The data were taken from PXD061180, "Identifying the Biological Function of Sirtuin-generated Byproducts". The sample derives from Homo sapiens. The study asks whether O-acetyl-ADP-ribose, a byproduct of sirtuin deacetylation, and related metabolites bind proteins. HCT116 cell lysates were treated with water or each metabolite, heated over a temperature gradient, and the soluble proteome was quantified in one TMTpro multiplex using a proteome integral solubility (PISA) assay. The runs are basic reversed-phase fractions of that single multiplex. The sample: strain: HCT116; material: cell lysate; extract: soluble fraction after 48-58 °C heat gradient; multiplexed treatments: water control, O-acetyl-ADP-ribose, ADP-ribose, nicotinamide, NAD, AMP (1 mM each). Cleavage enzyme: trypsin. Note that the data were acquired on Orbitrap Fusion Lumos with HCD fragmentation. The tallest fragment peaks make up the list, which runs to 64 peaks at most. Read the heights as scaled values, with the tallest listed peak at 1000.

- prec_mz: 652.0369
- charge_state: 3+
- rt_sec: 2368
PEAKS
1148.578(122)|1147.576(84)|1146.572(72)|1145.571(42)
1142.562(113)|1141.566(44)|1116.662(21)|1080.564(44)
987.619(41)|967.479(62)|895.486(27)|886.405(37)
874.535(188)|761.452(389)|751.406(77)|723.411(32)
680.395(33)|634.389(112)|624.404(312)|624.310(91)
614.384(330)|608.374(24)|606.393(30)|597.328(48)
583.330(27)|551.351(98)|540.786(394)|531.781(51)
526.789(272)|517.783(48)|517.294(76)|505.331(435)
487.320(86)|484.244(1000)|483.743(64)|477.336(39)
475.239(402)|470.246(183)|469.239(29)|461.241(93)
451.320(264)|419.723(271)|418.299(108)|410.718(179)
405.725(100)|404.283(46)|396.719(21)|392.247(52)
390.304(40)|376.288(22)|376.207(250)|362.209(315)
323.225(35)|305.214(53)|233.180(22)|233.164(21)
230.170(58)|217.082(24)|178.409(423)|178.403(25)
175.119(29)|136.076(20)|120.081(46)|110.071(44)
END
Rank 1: [TMTpro]-Q[Ammonia-loss]TPHSEIIFYK[TMTpro]
Confidence in the match: likely
Neutral mass: 1953.089 Da
Peak annotations: 110.071 [immonium H]; 120.081 [immonium F]; 136.076 [immonium Y]; 217.082 [int SE]; 305.214 [cleaved tag]; 376.207 [b4++]; 410.718 [b5-H2O++]; 419.723 [b5++]; 451.320 [y1]; 475.239 [b6-H2O++]; 484.244 [b6++]; 517.294 [b2]; 531.781 [b7-H2O++]; 540.786 [b7++]; 597.328 [b8++]; 614.384 [y2]; 723.411 [a4]; 751.406 [b4]; 761.452 [y3]; 874.535 [y4]; 967.479 [b6]; 987.619 [y5]; 1080.564 [b7]; 1116.662 [y6]